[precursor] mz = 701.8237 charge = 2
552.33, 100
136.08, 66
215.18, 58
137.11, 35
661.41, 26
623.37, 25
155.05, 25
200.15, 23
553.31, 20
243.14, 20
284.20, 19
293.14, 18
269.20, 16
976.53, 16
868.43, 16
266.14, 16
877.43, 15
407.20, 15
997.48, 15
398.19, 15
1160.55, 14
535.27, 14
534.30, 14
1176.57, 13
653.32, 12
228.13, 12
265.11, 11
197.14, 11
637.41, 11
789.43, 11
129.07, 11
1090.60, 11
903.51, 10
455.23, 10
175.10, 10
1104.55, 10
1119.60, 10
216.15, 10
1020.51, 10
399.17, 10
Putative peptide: EIYENMAPGENK(+8.01) - 99%
Cleavages seen: 10 of 11
Protein match: 26S proteasome non-ATPase regulatory subunit 2 (PSMD2, Q13200)
Protein positions: 108-119
Protein's organism: Homo sapiens
Neutral mass: 1401.633 Da
Order taken from the database: N5-M6
Fragment annotation: {"immonium Y": 136.08, "y1": 155.05, "a2": 215.18, "b2": 243.14, "y2": 269.20, "y3": 398.19, "y4": 455.23, "y5-18": 534.30, "b4": 535.27, "y5": 552.33, "y5 13C": 553.31, "y6": 623.37, "y11^2+": 637.41, "y8": 868.43, "y9": 997.48, "y10": 1160.55}

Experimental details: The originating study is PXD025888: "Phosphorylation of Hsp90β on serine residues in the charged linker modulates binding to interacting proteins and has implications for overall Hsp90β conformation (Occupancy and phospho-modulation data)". The sample derives from Homo sapiens. The spectra were recorded on Orbitrap Fusion. Fragment tolerance: 0.5 m/z.